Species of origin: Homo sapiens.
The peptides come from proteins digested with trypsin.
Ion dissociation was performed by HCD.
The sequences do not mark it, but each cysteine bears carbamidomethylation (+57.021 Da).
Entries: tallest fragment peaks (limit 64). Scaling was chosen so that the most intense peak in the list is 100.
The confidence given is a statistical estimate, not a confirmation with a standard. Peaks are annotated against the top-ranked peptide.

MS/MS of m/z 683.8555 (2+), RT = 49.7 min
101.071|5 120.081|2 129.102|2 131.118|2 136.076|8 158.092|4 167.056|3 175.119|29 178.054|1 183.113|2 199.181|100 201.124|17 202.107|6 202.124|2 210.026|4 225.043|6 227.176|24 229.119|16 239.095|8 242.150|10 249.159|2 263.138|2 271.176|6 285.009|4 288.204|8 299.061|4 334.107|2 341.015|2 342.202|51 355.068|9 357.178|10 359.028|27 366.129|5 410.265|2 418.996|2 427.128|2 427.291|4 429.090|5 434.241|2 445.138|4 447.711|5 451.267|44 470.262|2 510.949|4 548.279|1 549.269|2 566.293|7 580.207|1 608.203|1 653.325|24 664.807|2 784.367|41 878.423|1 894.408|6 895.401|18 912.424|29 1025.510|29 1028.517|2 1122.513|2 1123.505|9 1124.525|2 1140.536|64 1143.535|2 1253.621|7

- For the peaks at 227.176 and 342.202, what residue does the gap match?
  The interval measures 115.026 and matches aspartate (D), residue mass 115.027.

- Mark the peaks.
  175.119 [y1], 288.204 [y2], 451.267 [y3], 566.293 [y4], 653.325 [y5], 784.367 [y6], 912.424 [y7], 1025.510 [y8], 1140.536 [y9], 1253.621 [y10], 227.176 [b2], 342.202 [b3], 158.092 [y1-NH3], 271.176 [y2-NH3], 434.241 [y3-NH3], 548.279 [y4-H2O], 549.269 [y4-NH3], 894.408 [y7-H2O], 895.401 [y7-NH3], 447.711 [y7-H2O++], 1123.505 [y9-NH3], 199.181 [a2], 201.124 [int(ID-CO)], 229.119 [int(ID)], 242.150 [int(LQ)], 334.107 [int(MSD)], 357.178 [int(DLQ)], 366.129 [int(SDY)], 470.262 [int(IDLQ)], 101.071 [immonium Q], 136.076 [immonium Y]

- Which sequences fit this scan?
  IIDLQMSDYLR
How sure: confident, 99%
Other contenders: none found

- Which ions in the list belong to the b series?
  b2 and b3.

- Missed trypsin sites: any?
  It has none.